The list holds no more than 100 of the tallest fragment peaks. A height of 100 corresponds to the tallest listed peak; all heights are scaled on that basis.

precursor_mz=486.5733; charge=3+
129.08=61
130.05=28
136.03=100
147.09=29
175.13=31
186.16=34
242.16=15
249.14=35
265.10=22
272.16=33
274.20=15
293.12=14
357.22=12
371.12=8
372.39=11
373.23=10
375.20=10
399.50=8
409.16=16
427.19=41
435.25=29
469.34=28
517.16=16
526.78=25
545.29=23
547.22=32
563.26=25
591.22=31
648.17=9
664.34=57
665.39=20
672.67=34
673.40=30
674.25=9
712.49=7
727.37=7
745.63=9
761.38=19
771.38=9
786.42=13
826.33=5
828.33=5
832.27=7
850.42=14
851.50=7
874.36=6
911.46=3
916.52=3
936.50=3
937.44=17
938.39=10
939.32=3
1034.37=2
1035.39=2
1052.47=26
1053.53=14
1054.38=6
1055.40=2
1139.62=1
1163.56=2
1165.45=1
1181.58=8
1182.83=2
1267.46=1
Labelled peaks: 175.13 y1 | 272.16 y2 | 435.25 y3 | 563.26 y4 | 664.34 y5 | 850.42 y6 | 937.44 y7 | 469.34 y7^2+ | 1052.47 y8 | 526.78 y8^2+ | 1181.58 y9 | 591.22 y9^2+ | 672.67 y10^2+ | 545.29 y4-18 | 1035.39 y8-17 | 1163.56 y9-18 | 249.14 a2 | 136.03 imm(Y) | 665.39 y5 isotope | 851.50 y6 isotope | 938.39 y7 isotope | 1053.53 y8 isotope
ID: IYEDSWTKYPR
Certainty: 99%
Modifications: none; Molecular formula: C68H96N16O20; Calculated mass: 1456.6987 Da; Precursor error: -0.4 ppm; Matched intensity: 51%; Backbone bonds with an ion: 10 of 10; Residues whose order the peaks leave open: none

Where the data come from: The sample was obtained from Xenopus laevis. Sample details: material: egg extract; extract: biotinylated H3.3 N-terminal tail peptide pull-down, streptavidin beads. The peptides result from digestion with trypsin. Data were collected with HCD fragmentation on Orbitrap Fusion. Fragment masses are of low resolution, good to about 0.5 m/z.